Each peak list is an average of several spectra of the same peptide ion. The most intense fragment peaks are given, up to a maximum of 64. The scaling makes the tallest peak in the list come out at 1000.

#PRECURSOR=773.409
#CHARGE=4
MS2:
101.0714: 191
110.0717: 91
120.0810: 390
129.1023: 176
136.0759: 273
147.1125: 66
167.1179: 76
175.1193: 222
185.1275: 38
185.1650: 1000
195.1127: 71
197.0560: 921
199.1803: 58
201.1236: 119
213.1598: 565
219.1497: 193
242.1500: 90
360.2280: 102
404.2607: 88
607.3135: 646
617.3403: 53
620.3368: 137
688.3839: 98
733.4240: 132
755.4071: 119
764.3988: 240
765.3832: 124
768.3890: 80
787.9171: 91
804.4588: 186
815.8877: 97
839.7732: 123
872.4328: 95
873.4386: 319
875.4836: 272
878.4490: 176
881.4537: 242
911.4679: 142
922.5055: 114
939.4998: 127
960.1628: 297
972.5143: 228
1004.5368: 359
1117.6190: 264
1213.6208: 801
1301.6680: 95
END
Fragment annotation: 175.1193 y1 +R | 404.2607 y3 +KT | 620.3368 y5 +TD | 733.4240 y6 +I | 804.4588 y7 +A | 875.4836 y8 +A | 1004.5368 y9 +E | 1117.6190 y10 +I | 787.9171 y14^2 | 839.7732 y22^3 | 960.1628 y25^3 +FVD | 213.1598 b2 +IV | 360.2280 b3 +F | 185.1650 a2 | 185.1275 internal-AI | 120.0810 imm F
Best match: IVFVDVRPDTM(ox)NINETLIEAAITDKTR
Posterior probability: 99%
Modified residues: oxidation on M11
Molecular formula: C134H224N36O45S
Explained intensity: 41%
Bonds covered: 12 of 26

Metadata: Sample species: Escherichia coli. Fragmentation type: HCD.